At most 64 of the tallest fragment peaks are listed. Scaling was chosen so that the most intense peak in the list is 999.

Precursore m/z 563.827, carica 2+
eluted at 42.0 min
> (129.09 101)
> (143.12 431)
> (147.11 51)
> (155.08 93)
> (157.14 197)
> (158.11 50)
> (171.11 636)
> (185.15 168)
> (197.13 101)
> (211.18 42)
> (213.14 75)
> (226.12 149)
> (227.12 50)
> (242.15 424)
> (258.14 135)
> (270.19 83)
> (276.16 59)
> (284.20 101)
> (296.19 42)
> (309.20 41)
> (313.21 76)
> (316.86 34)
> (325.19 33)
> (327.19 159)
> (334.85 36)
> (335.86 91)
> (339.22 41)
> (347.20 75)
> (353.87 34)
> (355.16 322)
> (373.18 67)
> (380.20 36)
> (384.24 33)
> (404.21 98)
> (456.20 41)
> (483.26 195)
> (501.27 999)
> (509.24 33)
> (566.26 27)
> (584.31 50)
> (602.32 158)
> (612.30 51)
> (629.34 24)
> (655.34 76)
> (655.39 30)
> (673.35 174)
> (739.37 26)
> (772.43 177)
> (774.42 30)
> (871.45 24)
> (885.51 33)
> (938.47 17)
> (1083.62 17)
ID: GLAIVATPGAEK (confident)
Monoisotopic mass: 1125.6394 Da; Matched intensity: 70%; Source protein: Large ribosomal subunit protein bL9 (rplI, Q8NLG1); Position in protein: 34-45; Organism: Corynebacterium glutamicum
Peak assignments: y1 at 147.11 | y2 at 276.16 | y3 at 347.20 | y4 at 404.21 | y5 at 501.27 | y6 at 602.32 | y7 at 673.35 | y8 at 772.43 | y9 at 885.51 | b2 at 171.11 | b3 at 242.15 | y2-H2O at 258.14 | y5-H2O at 483.26 | y6-H2O at 584.31 | y7-H2O at 655.34 | a2 at 143.12 | PG internal at 155.08 | PGA internal at 226.12 | AIV internal at 284.20 | PGAE internal at 355.16

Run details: This sample is of Corynebacterium glutamicum ATCC 13032 origin. Proteins were cut into peptides with trypsin. The spectra were recorded on TripleTOF 6600.